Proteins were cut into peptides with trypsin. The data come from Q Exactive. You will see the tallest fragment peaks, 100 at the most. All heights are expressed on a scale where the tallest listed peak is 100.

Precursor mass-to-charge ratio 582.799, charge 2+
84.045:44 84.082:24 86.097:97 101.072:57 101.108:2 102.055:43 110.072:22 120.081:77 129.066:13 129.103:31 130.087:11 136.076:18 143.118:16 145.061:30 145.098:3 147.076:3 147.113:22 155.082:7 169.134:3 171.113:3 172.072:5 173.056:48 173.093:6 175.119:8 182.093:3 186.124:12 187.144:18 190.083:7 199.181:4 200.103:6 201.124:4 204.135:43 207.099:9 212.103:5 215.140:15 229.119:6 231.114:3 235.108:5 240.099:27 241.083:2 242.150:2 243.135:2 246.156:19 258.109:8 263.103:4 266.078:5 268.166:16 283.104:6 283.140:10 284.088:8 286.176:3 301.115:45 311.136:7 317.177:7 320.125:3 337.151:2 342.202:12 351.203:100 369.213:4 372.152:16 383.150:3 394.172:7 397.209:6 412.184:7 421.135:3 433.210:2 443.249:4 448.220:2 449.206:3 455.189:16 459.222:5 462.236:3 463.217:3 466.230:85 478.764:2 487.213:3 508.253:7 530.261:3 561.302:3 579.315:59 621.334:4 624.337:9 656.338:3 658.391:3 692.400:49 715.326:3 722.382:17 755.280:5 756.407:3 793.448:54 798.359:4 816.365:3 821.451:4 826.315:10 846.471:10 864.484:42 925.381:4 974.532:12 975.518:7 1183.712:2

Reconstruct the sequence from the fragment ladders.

Charge 2+ and m/z 582.799 put the neutral mass of the precursor at 1163.583 Da.

The y ladder begins at 19.018 (water plus a proton) and is read from the C-terminus:
y1 147.113: +128.095 = K
y2 204.135: +57.022 = G
y3 351.203: +147.068 = F
y4 466.230: +115.027 = D
y5 579.315: +113.085 = L/I
y6 692.400: +113.085 = L/I
y7 793.448: +101.048 = T
y8 864.484: +71.036 = A
How far from the last y ion to MH+? 300.11 = a gap that could be H + Y, or N + W

b series, read from the N-terminus, beginning at a proton (1.007):
b? 173.056: +172.049 = a gap that could be D + G
b? 301.115: +128.059 = Q
b? 372.152: +71.037 = A

Reading, N- to C-terminus: [gap 172.049]QATLLDFGK (unresolved stretches are given as masses). Leu and Ile weigh the same, so both are written L.

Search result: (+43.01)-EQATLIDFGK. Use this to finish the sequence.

Gap 172.049 -> (+43.01)-E (172.048)
Calculated mass 1163.582 Da; observed 1163.583 Da.

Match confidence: 90%
Assigned peaks:
84.045 immonium E-H2O
84.082 immonium K-NH3
86.097 immonium L/I
101.072 immonium Q
101.108 immonium K
102.055 immonium E
120.081 immonium F
129.103 y1-H2O
130.087 y1-NH3
145.061 a1
145.098 internal-AT-CO
147.113 y1
155.082 internal-AT-H2O
173.056 b1
173.093 internal-AT
186.124 y2-H2O
187.144 internal-TL-CO
200.103 internal-QA
201.124 internal-ID-CO
204.135 y2
215.140 internal-TL
229.119 internal-ID
235.108 internal-DF-CO
263.103 internal-DF
268.166 internal-ATL-H2O
283.104 b2-H2O
284.088 b2-NH3
286.176 internal-ATL
301.115 b2
320.125 internal-DFG
342.202 internal-LID
351.203 y3
372.152 b3
433.210 internal-IDFG
443.249 internal-TLID
448.220 y4-H2O
449.206 y4-NH3
455.189 b4-H2O
466.230 y4
561.302 y5-H2O
579.315 y5
692.400 y6
793.448 y7
846.471 y8-H2O
864.484 y8
974.532 y9-H2O
975.518 y9-NH3